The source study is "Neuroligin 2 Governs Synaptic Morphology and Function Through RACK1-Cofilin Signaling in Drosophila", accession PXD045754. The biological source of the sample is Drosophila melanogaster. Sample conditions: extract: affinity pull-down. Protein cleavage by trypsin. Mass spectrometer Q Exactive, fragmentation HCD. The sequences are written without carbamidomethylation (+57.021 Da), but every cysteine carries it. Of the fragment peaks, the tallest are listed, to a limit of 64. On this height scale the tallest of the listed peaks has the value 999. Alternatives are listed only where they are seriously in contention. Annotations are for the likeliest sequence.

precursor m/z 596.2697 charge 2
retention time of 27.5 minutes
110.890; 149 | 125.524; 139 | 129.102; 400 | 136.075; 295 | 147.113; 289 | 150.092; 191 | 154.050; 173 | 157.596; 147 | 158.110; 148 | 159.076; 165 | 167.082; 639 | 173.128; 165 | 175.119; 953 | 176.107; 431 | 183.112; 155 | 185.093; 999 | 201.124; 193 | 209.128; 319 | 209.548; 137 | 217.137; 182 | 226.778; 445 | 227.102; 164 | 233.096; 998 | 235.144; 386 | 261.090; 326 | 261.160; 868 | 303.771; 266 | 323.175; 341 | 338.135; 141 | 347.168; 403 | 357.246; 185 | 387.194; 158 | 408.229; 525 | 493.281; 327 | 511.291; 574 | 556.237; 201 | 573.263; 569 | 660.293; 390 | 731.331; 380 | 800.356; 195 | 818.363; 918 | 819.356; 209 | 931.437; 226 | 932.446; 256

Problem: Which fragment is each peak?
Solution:
- 233.096: a2
- 175.119: y1
- 818.363: y8
- 573.263: y5
- 347.168: y3
- 660.293: y6
- 731.331: y7
- 261.090: b2
- 556.237: y5-NH3
- 800.356: y8-H2O

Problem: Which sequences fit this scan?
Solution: EMLSASPEGDR (near certain)

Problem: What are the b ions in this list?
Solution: b2.

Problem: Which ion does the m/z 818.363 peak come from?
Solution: The signal at m/z 818.363 corresponds to y8, namely the last 8 residues (SASPEGDR), charge 1+.

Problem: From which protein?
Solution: Probable ubiquitin carboxyl-terminal hydrolase FAF (faf, P55824), residues 1337 to 1347.